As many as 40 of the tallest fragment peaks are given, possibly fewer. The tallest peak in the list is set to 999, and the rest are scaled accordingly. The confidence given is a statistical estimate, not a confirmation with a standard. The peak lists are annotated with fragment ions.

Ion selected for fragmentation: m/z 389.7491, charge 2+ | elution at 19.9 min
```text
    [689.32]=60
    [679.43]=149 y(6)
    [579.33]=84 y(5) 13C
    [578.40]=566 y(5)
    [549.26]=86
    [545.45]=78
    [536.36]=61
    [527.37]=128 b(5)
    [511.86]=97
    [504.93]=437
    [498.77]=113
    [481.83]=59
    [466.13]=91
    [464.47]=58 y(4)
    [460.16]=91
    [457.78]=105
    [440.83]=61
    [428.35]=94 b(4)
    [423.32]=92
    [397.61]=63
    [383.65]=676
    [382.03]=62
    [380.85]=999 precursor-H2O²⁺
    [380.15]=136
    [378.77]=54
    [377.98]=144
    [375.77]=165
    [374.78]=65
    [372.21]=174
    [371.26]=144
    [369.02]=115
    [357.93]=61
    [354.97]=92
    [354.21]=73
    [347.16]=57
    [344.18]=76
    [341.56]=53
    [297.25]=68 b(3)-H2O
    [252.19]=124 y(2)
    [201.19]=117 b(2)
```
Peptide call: VTNIVPK(+8.01)
Probability: 99%
Other contenders: none in contention
Chemical formula: C29[13C]6H63N7[15N]2O10
Calculated monoisotopic mass: 777.4840 Da
Protein's organism: Mus musculus
Observed mass: 777.484 Da
Residues the ladder does not order: P6-K7

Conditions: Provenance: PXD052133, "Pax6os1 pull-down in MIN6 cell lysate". Source organism: Mus musculus. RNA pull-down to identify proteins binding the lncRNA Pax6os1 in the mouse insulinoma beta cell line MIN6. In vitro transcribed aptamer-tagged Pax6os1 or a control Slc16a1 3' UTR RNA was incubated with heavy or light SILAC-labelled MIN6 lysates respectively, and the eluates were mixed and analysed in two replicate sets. Experimental condition: strain: MIN6; material: cell lysate; treatment: RNA pull-down; bait: Pax6os1 (heavy) mixed with Slc16a1 3' UTR control (light). The proteins were cleaved with trypsin. Run on Orbitrap Fusion, fragmented with CID. Fragments were measured at unit resolution, so match them within 0.5 m/z.